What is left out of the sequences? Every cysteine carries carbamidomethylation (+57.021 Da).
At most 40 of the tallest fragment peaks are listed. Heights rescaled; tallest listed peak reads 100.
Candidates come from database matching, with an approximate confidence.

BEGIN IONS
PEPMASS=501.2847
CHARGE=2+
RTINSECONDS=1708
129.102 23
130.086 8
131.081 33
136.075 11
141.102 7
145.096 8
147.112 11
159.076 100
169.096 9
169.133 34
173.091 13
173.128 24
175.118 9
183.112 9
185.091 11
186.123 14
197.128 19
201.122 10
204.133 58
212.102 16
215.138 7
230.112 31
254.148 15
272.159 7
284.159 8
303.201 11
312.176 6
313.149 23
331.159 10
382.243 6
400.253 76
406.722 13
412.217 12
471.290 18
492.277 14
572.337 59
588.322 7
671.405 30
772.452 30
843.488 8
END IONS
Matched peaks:
* 147.112 = y1
* 204.133 = y2
* 303.201 = y3
* 400.253 = y4
* 471.290 = y5
* 572.337 = y6
* 671.405 = y7
* 772.452 = y8
* 843.488 = y9
* 159.076 = b2
* 230.112 = b3
* 331.159 = b4
* 129.102 = y1-H2O
* 130.086 = y1-NH3
* 186.123 = y2-H2O
* 382.243 = y4-H2O
* 212.102 = b3-H2O
* 313.149 = b4-H2O
* 412.217 = b5-H2O
* 131.081 = a2
* 492.277 = p-H2O^2
* 141.102 = int. AP-CO
* 145.096 = int. AT-CO
* 169.096 = int. AP
* 169.133 = int. PV-CO
* 173.091 = int. AT
* 173.128 = int. TV-CO
* 183.112 = int. TV-H2O
* 197.128 = int. PV
* 201.122 = int. TV
* 254.148 = int. PVG
* 272.159 = int. ATV
Leading candidate: TGATVTAPVGK (secure, 99%)
Mods: none
Elemental formula: C43H76N12O15
Cleavages seen: 9 of 10
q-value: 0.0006
Specificity: one end was not made by the enzyme
Residues whose order the peaks leave open: T1-G2

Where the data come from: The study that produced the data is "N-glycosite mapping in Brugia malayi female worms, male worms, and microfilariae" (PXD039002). The sample analysed here came from Brugia malayi. Sample conditions: material: microfilariae; time: microfilariae; treatment: PNGase F deglycosylation in 18O water; extract: total tryptic peptides (no enrichment). The protein sample was treated with trypsin for digestion. Peptides were fragmented with HCD and the spectra were recorded on Q Exactive.